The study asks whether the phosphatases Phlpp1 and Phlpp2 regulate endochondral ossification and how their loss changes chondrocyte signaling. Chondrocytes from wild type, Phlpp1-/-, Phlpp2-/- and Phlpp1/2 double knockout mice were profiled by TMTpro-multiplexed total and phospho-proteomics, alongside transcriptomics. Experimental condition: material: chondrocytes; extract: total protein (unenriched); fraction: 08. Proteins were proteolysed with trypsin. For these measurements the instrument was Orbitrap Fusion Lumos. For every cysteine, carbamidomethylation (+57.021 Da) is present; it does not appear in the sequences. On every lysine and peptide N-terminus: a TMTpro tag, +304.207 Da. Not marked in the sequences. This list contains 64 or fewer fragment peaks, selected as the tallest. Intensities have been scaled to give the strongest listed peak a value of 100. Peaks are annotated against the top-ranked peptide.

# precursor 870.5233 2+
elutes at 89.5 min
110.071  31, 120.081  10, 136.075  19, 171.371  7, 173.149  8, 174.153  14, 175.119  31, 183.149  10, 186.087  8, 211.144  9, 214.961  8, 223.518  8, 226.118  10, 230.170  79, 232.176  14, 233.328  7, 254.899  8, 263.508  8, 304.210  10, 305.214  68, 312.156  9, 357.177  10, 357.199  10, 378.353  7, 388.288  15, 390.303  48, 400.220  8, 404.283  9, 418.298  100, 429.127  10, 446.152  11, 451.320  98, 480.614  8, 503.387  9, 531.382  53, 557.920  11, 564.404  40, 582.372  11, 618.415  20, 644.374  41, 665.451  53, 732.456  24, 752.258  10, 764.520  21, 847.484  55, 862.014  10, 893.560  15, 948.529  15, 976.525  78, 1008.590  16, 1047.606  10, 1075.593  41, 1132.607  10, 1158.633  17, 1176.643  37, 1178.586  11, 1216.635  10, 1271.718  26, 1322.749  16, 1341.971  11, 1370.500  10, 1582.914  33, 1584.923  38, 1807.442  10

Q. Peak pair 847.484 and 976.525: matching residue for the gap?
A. The spacing of 129.041 matches glutamate (E), whose residue mass is 129.043.

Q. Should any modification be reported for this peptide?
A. No modifications to list.

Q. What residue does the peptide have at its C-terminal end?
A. K = lysine.

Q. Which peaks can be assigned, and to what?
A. whole tag = 305.214; a1+ = 390.303; b1+ = 418.298; SNDE internal = 446.152; y1+ = 451.320; a2+ = 503.387; b2+ = 531.382; y2+ = 564.404; b3+ = 618.415; y3+ = 665.451; b4+ = 732.456; y4+ = 764.520; b5+ = 847.484; parent-NH3++ = 862.014; y5+ = 893.560; a6+ = 948.529; b6+ = 976.525; y6+ = 1008.590; a7+ = 1047.606; b7+ = 1075.593; b8-H2O+ = 1158.633; b8+ = 1176.643; b9-H2O+ = 1271.718; y9+ = 1322.749

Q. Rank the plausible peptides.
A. LLSNDEVTIK (99%)

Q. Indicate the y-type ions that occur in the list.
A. y1, y2, y3, y4, y5, y6 and y9.

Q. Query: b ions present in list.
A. b1, b2, b3, b4, b5, b6, b7 and b8.

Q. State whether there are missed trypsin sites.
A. No site was missed.